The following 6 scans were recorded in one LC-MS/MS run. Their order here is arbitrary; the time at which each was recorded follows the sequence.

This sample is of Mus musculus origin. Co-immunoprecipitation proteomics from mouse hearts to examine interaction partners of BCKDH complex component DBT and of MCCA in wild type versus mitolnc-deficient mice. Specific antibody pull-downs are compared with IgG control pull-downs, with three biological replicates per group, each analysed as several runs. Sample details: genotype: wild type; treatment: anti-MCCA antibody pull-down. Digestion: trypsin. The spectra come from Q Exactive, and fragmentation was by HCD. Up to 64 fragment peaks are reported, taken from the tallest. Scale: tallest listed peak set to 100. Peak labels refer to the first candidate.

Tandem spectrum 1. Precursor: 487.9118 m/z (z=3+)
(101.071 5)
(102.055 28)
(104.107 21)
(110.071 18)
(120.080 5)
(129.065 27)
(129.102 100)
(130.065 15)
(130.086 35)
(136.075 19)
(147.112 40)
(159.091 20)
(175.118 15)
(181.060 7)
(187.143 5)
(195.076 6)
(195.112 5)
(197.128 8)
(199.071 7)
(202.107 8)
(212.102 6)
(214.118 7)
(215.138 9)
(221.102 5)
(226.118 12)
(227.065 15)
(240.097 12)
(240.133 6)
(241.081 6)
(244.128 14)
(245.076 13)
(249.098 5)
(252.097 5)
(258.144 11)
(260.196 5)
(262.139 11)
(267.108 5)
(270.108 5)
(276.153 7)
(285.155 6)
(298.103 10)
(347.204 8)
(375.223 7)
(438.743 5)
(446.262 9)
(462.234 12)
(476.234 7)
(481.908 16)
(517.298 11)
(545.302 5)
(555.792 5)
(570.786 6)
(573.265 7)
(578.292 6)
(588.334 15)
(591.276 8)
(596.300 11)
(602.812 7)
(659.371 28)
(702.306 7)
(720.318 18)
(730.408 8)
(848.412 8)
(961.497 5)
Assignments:
mz,ion
147.112,y1
276.153,y2
462.234,y3
591.276,y4
720.318,y5
848.412,y6
961.497,y7
545.302,y8++
602.812,y9++
129.102,y1-H2O
130.086,y1-NH3
258.144,y2-H2O
573.265,y4-H2O
702.306,y5-H2O
240.097,b2-H2O
241.081,b2-NH3
596.300,b5-H2O
102.055,a1
481.908,prec-H2O+++
101.071,imm Q
159.091,imm W
Top hit: EQDKLKEEWEK 0.99
Retention time: 10.8 min

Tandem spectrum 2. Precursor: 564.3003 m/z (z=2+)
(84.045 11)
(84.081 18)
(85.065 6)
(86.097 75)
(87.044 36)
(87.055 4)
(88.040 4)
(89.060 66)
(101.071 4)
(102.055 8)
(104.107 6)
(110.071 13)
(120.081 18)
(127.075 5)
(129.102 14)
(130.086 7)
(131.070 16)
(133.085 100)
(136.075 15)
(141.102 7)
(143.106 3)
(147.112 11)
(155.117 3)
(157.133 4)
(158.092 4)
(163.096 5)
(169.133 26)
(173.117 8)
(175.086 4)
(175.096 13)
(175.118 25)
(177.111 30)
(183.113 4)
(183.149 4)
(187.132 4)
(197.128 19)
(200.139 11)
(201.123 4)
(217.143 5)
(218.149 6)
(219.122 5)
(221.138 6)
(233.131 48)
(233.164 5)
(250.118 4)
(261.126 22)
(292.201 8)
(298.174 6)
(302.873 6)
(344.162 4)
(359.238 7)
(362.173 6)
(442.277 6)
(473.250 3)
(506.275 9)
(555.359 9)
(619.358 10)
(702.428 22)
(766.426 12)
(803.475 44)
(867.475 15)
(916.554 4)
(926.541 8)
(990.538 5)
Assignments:
mz,ion
175.118,y1
359.238,y3
506.275,y4
619.358,y5
766.426,y6
867.475,y7
261.126,b2
362.173,b3
158.092,y1-NH3
442.277,y4-CH4SO
555.359,y5-CH4SO
702.428,y6-CH4SO
803.475,y7-CH4SO
916.554,y8-CH4SO
197.128,b2-CH4SO
298.174,b3-CH4SO
344.162,b3-H2O
233.131,a2
86.097,imm L/I
120.081,imm F
Top hit: M[Oxidation]LTFIM[Oxidation]LAR 0.99
Retention time: 26.5 min

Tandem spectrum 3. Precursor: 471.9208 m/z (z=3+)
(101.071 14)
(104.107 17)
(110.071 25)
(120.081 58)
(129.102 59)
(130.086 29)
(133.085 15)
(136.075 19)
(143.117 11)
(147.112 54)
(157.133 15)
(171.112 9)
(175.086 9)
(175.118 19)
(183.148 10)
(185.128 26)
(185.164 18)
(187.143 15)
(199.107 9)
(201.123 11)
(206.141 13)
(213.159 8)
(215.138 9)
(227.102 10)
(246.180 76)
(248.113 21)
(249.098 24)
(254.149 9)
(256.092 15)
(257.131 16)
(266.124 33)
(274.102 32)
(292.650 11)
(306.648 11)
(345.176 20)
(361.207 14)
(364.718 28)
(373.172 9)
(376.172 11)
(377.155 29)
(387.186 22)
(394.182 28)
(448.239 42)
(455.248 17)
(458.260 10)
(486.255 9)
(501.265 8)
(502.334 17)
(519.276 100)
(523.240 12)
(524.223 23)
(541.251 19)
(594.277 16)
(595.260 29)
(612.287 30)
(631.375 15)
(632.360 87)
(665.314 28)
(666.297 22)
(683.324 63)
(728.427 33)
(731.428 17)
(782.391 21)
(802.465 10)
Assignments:
mz,ion
147.112,y1
246.180,y2
361.207,y3
448.239,y4
519.276,y5
632.360,y6
731.428,y7
802.465,y8
266.124,b2
394.182,b3
541.251,b4
612.287,b5
306.648,b5++
683.324,b6
782.391,b7
129.102,y1-H2O
130.086,y1-NH3
501.265,y5-H2O
248.113,b2-H2O
249.098,b2-NH3
376.172,b3-H2O
377.155,b3-NH3
523.240,b4-H2O
524.223,b4-NH3
594.277,b5-H2O
595.260,b5-NH3
665.314,b6-H2O
666.297,b6-NH3
101.071,a1
143.117,internal-AV-CO
157.133,internal-LA-CO
171.112,internal-AV
185.128,internal-LA
185.164,internal-VL-CO
213.159,internal-VL
256.092,internal-ASD-H2O
274.102,internal-ASD
373.172,internal-ASDV
387.186,internal-LASD
110.071,imm H
120.081,imm F
Top hit: QHQFAAVLASDVK 0.99
Retention time: 18.2 min

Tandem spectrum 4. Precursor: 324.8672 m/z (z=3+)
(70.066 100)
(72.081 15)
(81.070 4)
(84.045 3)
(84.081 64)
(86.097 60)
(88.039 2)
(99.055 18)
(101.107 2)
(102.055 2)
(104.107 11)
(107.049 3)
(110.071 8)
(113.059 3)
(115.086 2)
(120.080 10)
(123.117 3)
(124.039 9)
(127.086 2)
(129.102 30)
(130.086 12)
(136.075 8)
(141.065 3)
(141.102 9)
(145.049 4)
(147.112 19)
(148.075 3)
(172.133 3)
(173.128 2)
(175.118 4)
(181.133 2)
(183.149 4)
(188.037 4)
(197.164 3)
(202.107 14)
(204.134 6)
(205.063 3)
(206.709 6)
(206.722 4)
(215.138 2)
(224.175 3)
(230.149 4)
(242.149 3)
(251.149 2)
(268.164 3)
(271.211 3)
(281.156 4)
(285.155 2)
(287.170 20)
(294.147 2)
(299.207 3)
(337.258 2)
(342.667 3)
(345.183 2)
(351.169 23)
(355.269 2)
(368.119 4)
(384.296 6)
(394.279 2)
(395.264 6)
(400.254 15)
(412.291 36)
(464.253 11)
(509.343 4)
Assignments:
mz,ion
147.112,y1
294.147,y2
351.169,y3
464.253,y4
281.156,y5++
355.269,b3
412.291,b4
509.343,b5
129.102,y1-H2O
130.086,y1-NH3
230.149,y2-CH4SO
287.170,y3-CH4SO
400.254,y4-CH4SO
224.175,b2-H2O
337.258,b3-H2O
394.279,b4-H2O
395.264,b4-NH3
101.107,a1
384.296,a4
205.063,internal-GM[Oxidation]
268.164,internal-LGP
70.066,imm P
84.081,imm K-NH3
86.097,imm L/I
Top hit: KLLGPLGM[Oxidation]K 0.99
Retention time: 12.8 min

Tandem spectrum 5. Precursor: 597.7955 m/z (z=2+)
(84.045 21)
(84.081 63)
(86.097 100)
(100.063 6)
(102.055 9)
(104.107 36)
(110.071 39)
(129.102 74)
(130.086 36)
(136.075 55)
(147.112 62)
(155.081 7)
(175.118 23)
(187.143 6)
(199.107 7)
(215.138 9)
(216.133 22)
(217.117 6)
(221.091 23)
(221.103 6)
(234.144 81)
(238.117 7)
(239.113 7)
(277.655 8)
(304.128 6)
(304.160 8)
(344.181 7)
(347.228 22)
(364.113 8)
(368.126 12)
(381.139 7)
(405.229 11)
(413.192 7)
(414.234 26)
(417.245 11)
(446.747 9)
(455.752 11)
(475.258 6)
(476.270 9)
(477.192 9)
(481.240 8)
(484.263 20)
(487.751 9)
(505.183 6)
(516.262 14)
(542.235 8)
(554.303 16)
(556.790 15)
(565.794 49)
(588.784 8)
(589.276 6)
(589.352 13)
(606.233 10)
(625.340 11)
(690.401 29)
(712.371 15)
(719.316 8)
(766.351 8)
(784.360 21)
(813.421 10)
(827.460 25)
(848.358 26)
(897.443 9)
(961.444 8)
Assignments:
mz,ion
147.112,y1
234.144,y2
347.228,y3
476.270,y4
589.352,y5
690.401,y6
827.460,y7
414.234,y7++
487.751,y8++
516.262,y9++
221.091,b2
368.126,b3
505.183,b4
606.233,b5
719.316,b6
848.358,b7
961.444,b8
129.102,y1-H2O
130.086,y1-NH3
216.133,y2-H2O
217.117,y2-NH3
405.229,y7-H2O++
455.752,y8-CH4SO++
484.263,y9-CH4SO++
304.128,b3-CH4SO
542.235,b5-CH4SO
784.360,b7-CH4SO
897.443,b8-CH4SO
477.192,a4
565.794,prec-CH4SO++
588.784,prec-H2O++
589.276,prec-NH3++
187.143,internal-TL-CO
215.138,internal-TL
221.103,internal-HT-H2O
239.113,internal-HT
344.181,internal-TLE
481.240,internal-HTLE
84.045,imm E-H2O
84.081,imm K-NH3
86.097,imm L/I
102.055,imm E
110.071,imm H
136.075,imm Y
Top hit: YGM[Oxidation]HTLEISK 0.99
Retention time: 10.9 min

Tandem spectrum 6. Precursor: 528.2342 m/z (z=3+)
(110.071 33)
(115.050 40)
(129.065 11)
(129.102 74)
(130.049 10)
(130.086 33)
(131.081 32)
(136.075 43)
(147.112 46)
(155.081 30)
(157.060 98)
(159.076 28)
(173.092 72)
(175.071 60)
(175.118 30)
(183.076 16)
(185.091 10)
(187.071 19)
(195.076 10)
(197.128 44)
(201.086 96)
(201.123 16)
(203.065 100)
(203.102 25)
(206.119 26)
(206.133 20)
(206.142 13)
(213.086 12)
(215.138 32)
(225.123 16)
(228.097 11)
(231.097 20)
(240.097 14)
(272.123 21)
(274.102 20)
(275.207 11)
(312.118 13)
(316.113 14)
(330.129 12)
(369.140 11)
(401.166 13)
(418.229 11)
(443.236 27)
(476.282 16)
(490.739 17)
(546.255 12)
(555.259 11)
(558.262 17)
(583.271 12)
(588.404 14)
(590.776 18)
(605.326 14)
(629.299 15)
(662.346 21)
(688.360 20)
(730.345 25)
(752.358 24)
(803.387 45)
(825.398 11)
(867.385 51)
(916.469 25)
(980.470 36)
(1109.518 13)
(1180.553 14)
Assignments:
mz,ion
147.112,y1
275.207,y2
476.282,y4
605.326,y5
752.358,y6
867.385,y7
980.470,y8
490.739,y8++
1109.518,y9
555.259,y9++
1180.553,y10
590.776,y10++
203.065,b2
274.102,b3
129.102,y1-H2O
130.086,y1-NH3
688.360,y6-CH4SO
803.387,y7-CH4SO
916.469,y8-CH4SO
546.255,y9-H2O++
175.071,a2
272.123,internal-AEA
312.118,internal-EAE-H2O
316.113,internal-DAE
330.129,internal-EAE
401.166,internal-AEAE
Top hit: SDAEAEIDM[Oxidation]ENSKK 0.99
Retention time: 8.6 min